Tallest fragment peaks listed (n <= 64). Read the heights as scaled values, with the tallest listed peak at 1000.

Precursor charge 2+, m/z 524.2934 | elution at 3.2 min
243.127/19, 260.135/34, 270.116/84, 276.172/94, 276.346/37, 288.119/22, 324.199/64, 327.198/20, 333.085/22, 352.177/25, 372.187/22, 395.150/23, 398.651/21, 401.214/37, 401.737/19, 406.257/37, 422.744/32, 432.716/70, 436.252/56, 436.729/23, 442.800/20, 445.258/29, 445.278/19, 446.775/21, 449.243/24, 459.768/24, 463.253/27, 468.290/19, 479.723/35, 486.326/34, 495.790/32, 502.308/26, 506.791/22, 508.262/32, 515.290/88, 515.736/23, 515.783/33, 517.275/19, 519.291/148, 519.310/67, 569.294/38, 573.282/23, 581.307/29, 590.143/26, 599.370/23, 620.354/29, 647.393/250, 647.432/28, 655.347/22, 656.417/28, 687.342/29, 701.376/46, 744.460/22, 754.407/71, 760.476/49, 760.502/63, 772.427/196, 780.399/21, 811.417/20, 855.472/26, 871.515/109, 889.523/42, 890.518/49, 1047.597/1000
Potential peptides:
  GTEIKKDTR [99%]
Modifications: none
Calculated monoisotopic mass: 1046.5720 Da
Precursor error: +0.2 ppm
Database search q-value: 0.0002
Neutral mass: 1046.572 Da
Order not shown by the fragments: K6-D7, T8-R9
Marked peaks: 1047.60 = parent, 647.39 = y(5), 772.43 = b(7), 519.29 = y(4), 871.52 = y(7)-H2O, 276.17 = y(2), 515.29 = parent-H2O++, 270.12 = b(3)-H2O, 754.41 = b(7)-H2O, 324.20 = y(5)++, 436.25 = y(7)-H2O++, 760.48 = y(6), 889.52 = y(7), 401.21 = b(4), 515.78 = parent-NH3++, 495.79 = y(8)++, 445.26 = y(7)++, 855.47 = b(8)-H2O, 288.12 = b(3)

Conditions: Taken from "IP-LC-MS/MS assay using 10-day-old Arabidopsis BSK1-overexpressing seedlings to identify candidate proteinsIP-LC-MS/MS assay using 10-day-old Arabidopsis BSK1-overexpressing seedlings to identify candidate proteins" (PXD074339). Source species: Arabidopsis thaliana. Conditions of this sample: material: seedlings; time: 10 days; extract: anti-GFP immunoprecipitation. The proteins had been digested by trypsin. The spectra come from timsTOF Pro, and fragmentation was by CID.